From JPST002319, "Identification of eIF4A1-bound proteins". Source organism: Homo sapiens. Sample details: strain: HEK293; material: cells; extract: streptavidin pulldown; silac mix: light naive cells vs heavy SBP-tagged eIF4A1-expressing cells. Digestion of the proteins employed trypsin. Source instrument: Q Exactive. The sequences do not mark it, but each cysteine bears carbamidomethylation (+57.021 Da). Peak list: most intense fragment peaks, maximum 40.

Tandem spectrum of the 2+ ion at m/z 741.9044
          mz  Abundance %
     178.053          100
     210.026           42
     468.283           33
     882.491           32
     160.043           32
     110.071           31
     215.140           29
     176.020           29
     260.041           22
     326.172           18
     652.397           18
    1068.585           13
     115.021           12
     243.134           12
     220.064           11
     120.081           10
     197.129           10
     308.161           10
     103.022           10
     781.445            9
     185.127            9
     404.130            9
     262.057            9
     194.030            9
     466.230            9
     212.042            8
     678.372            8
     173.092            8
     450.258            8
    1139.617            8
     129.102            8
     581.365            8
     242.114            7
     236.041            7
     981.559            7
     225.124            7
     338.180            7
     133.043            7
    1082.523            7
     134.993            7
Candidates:
- ELTASVTEAIPVSR[+10.0083], probability 0.99
Mods: a heavy SILAC label on R14
Calculated monoisotopic mass: 1481.7965 Da
Precursor mass error: -1.5 ppm
Source protein: Protein PRRC2A (PRRC2A, P48634)
Residues: 1784-1797
Stretches of unproven order: E1-L2, P11-S13
Assigned peaks: y_4 468.283, y_8 882.491, a_2 215.140, b_3-H2O 326.172, y_6 652.397, y_10 1068.585, b_2 243.134, y_7 781.445, y_1 185.127, y_11 1139.617, y_5 581.365, y_9 981.559, b_2-H2O 225.124